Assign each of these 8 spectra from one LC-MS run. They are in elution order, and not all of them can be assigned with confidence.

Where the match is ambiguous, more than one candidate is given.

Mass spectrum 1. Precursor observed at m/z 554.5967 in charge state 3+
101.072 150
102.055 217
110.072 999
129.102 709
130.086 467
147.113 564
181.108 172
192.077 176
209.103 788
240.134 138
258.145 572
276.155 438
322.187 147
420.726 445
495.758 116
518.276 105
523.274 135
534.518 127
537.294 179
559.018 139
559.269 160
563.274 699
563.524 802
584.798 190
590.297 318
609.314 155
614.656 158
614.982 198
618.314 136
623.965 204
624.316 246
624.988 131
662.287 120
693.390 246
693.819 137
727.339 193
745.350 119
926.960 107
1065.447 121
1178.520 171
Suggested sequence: AHIQQVGDRCYDEK (prob. 85%)
Assignments:
- 110.07: Imm-H
- 209.10: b(2)
- 129.10: y(1)-H2O
- 258.15: y(2)-H2O
- 147.11: y(1)
- 130.09: y(1)-NH3
- 276.16: y(2)
- 102.06: Imm-E
- 727.34: y(12)++
- 181.11: a(2)
- 101.07: Imm-Q
- 322.19: b(3)
- 693.82: b(12)++
- 662.29: y(11)-NH3++

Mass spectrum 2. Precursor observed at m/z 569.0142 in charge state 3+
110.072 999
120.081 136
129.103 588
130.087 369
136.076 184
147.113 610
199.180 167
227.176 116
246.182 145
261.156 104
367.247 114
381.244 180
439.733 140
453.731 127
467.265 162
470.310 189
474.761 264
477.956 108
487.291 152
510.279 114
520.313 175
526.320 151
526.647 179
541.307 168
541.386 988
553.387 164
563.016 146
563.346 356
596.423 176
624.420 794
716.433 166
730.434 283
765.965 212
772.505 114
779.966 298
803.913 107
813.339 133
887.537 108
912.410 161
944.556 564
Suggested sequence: RVLIAAHGN(deam)SLRGIVK (prob. 90%)
Assignments:
- 110.07: Imm-H
- 624.42: b(6)
- 147.11: y(1)
- 129.10: y(1)-H2O
- 944.56: y(9)
- 130.09: y(1)-NH3
- 563.35: prec-NH3+++
- 779.97: b(15)++
- 730.43: b(14)++
- 765.97: y(15)-H2O++
- 381.24: b(7)++
- 596.42: a(6)
- 541.31: y(10)++
- 199.18: LI-CO internal
- 716.43: y(14)-H2O++
- 553.39: b(5)
- 467.27: b(9)++
- 563.02: prec-H2O+++
- 246.18: y(2)
- 120.08: b(2)-NH3++
- 227.18: LI internal
- 772.51: y(7)
- 887.54: y(8)

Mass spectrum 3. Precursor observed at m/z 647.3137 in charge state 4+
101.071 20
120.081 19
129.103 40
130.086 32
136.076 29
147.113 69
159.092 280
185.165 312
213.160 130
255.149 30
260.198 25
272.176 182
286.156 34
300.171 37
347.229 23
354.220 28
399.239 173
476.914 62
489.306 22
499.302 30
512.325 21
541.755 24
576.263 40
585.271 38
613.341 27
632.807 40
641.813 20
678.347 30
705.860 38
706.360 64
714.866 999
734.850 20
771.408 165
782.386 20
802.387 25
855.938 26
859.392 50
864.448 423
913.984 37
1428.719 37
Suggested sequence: TRLQNQQN(deam)GQRMYASMSDCLIK (prob. 75%)
Assignments:
- 147.11: y(1)
- 859.39: y(15)++
- 129.10: y(1)-H2O
- 130.09: y(1)-NH3
- 678.35: y(6)
- 499.30: b(4)
- 136.08: Imm-Y
- 354.22: b(3)-NH3
- 613.34: b(5)
- 260.20: y(2)
- 101.07: Imm-Q

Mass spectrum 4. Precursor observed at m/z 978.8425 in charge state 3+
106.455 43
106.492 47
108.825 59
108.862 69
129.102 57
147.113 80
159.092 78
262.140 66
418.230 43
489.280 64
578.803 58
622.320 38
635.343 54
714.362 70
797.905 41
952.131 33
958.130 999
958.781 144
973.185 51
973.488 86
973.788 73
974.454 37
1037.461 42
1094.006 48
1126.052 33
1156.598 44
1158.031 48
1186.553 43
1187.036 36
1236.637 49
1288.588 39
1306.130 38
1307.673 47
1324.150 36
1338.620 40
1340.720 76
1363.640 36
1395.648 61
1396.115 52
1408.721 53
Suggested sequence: VNERIETSINLAWTAGSN(deam)NTRFGIAAK (prob. 75%); VNERIETSINLAWTAGSNN(deam)TRFGIAAK (prob. 10%)
The peaks do not settle the modification site.
Assignments, taking the likeliest candidate:
- 147.11: y(1)
- 159.09: Imm-W
- 1340.72: b(12)
- 489.28: y(9)++
- 578.80: b(10)++
- 129.10: y(1)-H2O
- 635.34: b(11)++
- 1408.72: y(14)
- 1236.64: y(12)
- 1307.67: y(13)
- 1156.60: b(10)
- 797.91: y(15)++

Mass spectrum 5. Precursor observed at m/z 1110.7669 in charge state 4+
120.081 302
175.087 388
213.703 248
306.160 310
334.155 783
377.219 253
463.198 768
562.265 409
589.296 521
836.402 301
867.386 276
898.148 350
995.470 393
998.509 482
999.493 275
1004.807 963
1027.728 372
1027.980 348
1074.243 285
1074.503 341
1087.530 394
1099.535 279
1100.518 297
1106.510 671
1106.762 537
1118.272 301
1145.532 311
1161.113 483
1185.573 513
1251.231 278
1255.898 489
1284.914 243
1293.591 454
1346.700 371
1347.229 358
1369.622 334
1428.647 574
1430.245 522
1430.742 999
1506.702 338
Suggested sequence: FWEVISDEHGIDPTGSYHGDSDLQLERINVYYN(deam)EAAGNK (prob. 75%); FWEVISDEHGIDPTGSYHGDSDLQLERINVYYNEAAGN(deam)K (prob. 10%)
The peaks do not settle the modification site.
Assignments, taking the likeliest candidate:
- 1004.81: y(27)+++
- 334.16: b(2)
- 463.20: b(3)
- 1106.51: prec-NH3++++
- 1428.65: b(12)
- 1106.76: prec-NH3++++ isotope
- 589.30: y(6)
- 1185.57: y(21)++
- 1255.90: y(34)+++
- 998.51: y(17)++
- 1293.59: y(35)+++
- 562.27: b(4)
- 1506.70: y(27)++
- 1369.62: y(37)+++
- 1145.53: y(31)+++
- 306.16: a(2)
- 120.08: Imm-F
- 836.40: y(22)+++
- 1099.54: y(19)++
- 867.39: y(8)

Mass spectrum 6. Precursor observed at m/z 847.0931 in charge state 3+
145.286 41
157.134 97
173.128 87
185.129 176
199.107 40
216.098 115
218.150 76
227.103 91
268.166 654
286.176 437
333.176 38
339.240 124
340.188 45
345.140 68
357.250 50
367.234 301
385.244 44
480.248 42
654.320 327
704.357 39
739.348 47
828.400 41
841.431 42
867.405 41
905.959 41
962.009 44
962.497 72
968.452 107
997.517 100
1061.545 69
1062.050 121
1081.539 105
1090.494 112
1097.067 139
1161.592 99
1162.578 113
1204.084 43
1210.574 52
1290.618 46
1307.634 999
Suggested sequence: TNEAQAIETARAWTRLYAMNNI picked at isotope +2 (prob. 60%)
Assignments:
- 1097.07: y(19)++
- 1062.05: y(18)++ isotope
- 216.10: b(2)
- 997.52: y(17)++
- 1161.59: y(20)++
- 1061.55: y(18)++
- 345.14: b(3)
- 841.43: b(15)-H2O++

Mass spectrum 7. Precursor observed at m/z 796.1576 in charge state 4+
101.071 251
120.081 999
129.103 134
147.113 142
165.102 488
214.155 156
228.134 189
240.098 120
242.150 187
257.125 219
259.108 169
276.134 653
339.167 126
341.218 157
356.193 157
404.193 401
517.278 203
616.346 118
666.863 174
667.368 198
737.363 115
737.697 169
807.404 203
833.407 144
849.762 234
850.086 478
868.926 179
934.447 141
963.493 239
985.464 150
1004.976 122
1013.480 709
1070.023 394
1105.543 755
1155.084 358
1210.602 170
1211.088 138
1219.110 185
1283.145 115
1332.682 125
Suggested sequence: FQQLVQQVALGTMAHCQNLTDRLSTYSK picked at isotope +1 (prob. 90%)
Assignments:
- 120.08: Imm-F
- 1105.54: y(20)++
- 1013.48: y(18)++
- 276.13: b(2)
- 404.19: b(3)
- 1070.02: y(19)++
- 1155.08: y(21)++
- 101.07: Imm-Q
- 257.13: QQ internal
- 517.28: b(4)
- 228.13: VQ internal
- 242.15: QL internal
- 1219.11: y(22)++
- 868.93: y(15)++
- 1210.60: y(22)-NH3++
- 737.70: y(20)+++ isotope
- 259.11: b(2)-NH3
- 341.22: QLV internal
- 356.19: VQQ internal
- 214.16: QL-CO internal
- 833.41: y(14)++
- 147.11: y(1)
- 934.45: y(16)++
- 129.10: y(1)-H2O
- 1332.68: y(24)++
- 1004.98: y(18)-NH3++
- 616.35: b(5)
- 1283.15: y(23)++
- 737.36: y(20)+++

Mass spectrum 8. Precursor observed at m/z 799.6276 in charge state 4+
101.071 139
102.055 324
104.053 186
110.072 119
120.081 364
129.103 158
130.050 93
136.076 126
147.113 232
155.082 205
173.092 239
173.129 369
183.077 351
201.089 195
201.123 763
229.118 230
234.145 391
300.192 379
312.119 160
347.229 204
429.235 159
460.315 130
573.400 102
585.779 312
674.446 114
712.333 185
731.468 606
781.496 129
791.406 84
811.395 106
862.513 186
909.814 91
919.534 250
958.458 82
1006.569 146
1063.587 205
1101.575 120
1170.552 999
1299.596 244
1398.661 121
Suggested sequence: not identified

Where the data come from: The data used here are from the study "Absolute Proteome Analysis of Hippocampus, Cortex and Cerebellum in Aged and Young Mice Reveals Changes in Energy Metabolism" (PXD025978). In terms of species, the sample is from Mus musculus. Sample conditions: strain: C57BL/10J; extract: SDS lysate, MED FASP LysC and trypsin digest. Protein digestion was performed with trypsin. Which instrument and fragmentation? Q Exactive HF and HCD.